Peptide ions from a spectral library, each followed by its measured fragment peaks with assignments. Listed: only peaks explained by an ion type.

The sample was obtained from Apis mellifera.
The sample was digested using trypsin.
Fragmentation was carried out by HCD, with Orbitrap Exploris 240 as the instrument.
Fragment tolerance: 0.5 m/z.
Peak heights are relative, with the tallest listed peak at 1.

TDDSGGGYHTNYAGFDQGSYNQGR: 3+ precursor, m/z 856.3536
158.16 = 0.07 <y1-NH3>
175.18 = 0.19 <y1>
189.20 = 0.36 <a2>
217.18 = 0.52 <b2>
232.16 = 0.23 <y2>
314.21 = 0.10 <b3-H2O>
332.25 = 0.33 <b3>
343.24 = 0.13 <y3-NH3>
360.27 = 0.20 <y3>
391.22 = 0.15 <a4 or y7^2+>
401.21 = 0.07 <b4-H2O>
419.21 = 0.08 <b4>
457.32 = 0.13 <y4-NH3>
474.30 = 0.28 <y4>
475.23 = 0.10 <y4 M+1>
533.22 = 0.09 <b6>
637.36 = 0.32 <y5>
638.32 = 0.15 <y5 M+1>
724.44 = 0.32 <y6>
764.40 = 0.10 <y7-NH3>
781.45 = 1.00 <y7>
782.40 = 0.41 <y7 M+1>
890.43 = 0.10 <b9>
892.44 = 0.43 <y8-NH3>
893.46 = 0.21 <y8-NH3 M+1>
909.51 = 0.55 <y8>
910.53 = 0.32 <y8 M+1>
991.51 = 0.10 <b10>
1007.50 = 0.10 <y9-NH3>
1008.55 = 0.07 <y9-NH3 M+1>
1024.56 = 0.47 <y9>
1025.52 = 0.31 <y9 M+1>
1087.48 = 0.07 <b11-H2O>
1105.52 = 0.11 <b11>
1106.49 = 0.09 <b11 M+1>
1171.58 = 0.10 <y10>
1211.56 = 0.08 <y11-NH3>
1228.72 = 0.33 <y11>
1229.63 = 0.20 <y11 M+1>
1268.61 = 0.08 <b12>
1269.60 = 0.07 <b12 M+1>
1299.67 = 0.16 <y12>
1300.67 = 0.14 <y12 M+1>
1339.61 = 0.10 <b13>
1396.73 = 0.14 <b14>
1397.69 = 0.12 <b14 M+1>
Probability correct: 0.99

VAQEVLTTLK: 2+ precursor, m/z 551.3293
129.18 = 0.42 <y1-H2O>
143.16 = 1.00 <a2>
147.13 = 0.58 <y1>
171.18 = 0.64 <b2>
260.28 = 0.29 <y2>
299.21 = 0.32 <b3>
361.26 = 0.47 <y3>
362.30 = 0.10 <y3 M+1>
428.24 = 0.21 <b4>
462.35 = 0.60 <y4>
463.19 = 0.15 <y4 M+1>
575.44 = 0.50 <y5>
576.44 = 0.12 <y5 M+1>
674.48 = 0.48 <y6>
675.47 = 0.15 <y6 M+1>
803.57 = 0.63 <y7>
804.49 = 0.19 <y7 M+1>
914.55 = 0.25 <y8-NH3>
915.61 = 0.18 <y8-NH3 M+1>
931.56 = 0.32 <y8>
932.70 = 0.12 <y8 M+1>
1002.66 = 0.27 <y9>
1003.67 = 0.11 <y9 M+1>
Probability correct: 0.99

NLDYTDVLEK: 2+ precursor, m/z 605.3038
129.25 = 0.22 <y1-H2O>
136.16 = 0.39 <Y immonium>
147.18 = 0.20 <y1>
200.22 = 1.00 <a2>
211.19 = 0.21 <b2-NH3>
228.19 = 0.29 <b2>
276.19 = 0.15 <y2>
326.22 = 0.09 <b3-NH3>
343.23 = 0.13 <b3>
389.26 = 0.24 <y3>
488.38 = 0.11 <y4>
704.37 = 0.11 <y6 or b6-H2O>
867.49 = 0.13 <y7>
982.54 = 0.17 <y8>
983.49 = 0.08 <y8 M+1>
Probability correct: 0.99

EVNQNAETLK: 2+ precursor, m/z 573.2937
129.06 = 0.30 <y1-H2O>
147.15 = 0.54 <y1>
201.20 = 1.00 <a2>
211.13 = 0.28 <b2-H2O>
242.26 = 0.09 <y2-H2O>
260.25 = 0.15 <y2>
325.19 = 0.21 <b3-H2O>
361.23 = 0.32 <y3>
490.26 = 0.10 <y4>
561.39 = 0.20 <y5>
675.38 = 0.14 <y6>
917.55 = 0.09 <y8>
Probability correct: 0.99

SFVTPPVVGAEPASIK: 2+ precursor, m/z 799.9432
129.16 = 0.24 <y1-H2O>
147.23 = 0.32 <y1>
207.13 = 0.86 <a2>
217.08 = 0.14 <b2-H2O>
235.13 = 1.00 <b2>
243.17 = 0.27 <y2-NH3>
260.38 = 0.10 <y2>
334.20 = 0.22 <b3>
347.29 = 0.11 <y3>
417.20 = 0.12 <b4-H2O>
435.22 = 0.20 <b4>
515.42 = 0.62 <y5>
516.31 = 0.28 <y5 M+1>
583.04 = 0.11 <y12^2+>
772.43 = 0.34 <y8>
773.48 = 0.22 <y8 M+1>
871.55 = 0.30 <y9>
1164.80 = 0.21 <y12>
Probability correct: 0.99